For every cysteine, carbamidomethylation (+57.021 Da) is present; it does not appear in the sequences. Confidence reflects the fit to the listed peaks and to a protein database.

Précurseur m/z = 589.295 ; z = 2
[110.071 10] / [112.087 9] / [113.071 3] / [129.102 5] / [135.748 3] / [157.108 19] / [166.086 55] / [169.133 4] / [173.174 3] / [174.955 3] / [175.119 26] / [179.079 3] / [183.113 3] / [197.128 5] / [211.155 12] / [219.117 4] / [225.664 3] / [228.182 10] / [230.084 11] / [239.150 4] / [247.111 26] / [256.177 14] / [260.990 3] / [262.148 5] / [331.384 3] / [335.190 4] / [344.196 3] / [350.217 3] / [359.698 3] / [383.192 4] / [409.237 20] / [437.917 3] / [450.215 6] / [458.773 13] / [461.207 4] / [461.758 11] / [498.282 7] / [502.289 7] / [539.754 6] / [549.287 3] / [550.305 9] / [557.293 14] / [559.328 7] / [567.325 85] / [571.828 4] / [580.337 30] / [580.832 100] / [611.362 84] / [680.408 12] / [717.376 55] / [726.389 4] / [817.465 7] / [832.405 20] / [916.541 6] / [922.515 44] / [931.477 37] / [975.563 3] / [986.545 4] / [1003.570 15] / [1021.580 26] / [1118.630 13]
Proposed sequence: VM[Oxidation]VDPAVDTSK (very strong, 99%)
Mods: oxidation on M2
Explained intensity: 20%
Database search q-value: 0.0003
Order not shown by the fragments: P5-A6, T9-K11
Labelled peaks: 717.376 y7 | 931.477 y9 | 247.111 b2 | 832.405 y8 | 557.293 precursor-CH4SO^2+ | 450.215 y4 | 539.754 y10^2+ | 129.102 y1-H2O | 219.117 a2 | 461.207 b4 | 335.190 y3 | 183.113 b2-CH4SO | 549.287 y5
Probable second peptide in the scan: RVPVDIHVSR, charge 2, m/z 589.34; its peaks: 175.119 y1 | 256.177 b2 | 567.325 b5 | 611.362 y5 | 680.408 b6 | 726.389 y6 | 817.465 b7 | 916.541 b8 | 922.515 y8 | 1003.570 b9 | 1021.580 y9

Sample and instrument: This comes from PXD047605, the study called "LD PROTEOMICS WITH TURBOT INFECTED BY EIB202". The sample was taken from Scophthalmus maximus. Conditions of this sample: material: liver lipid droplets; time: 48 hours post-injection; treatment: PBS injection (control). Protease for the digest: trypsin. The instrument in this experiment was Q Exactive HF; ions were fragmented by HCD.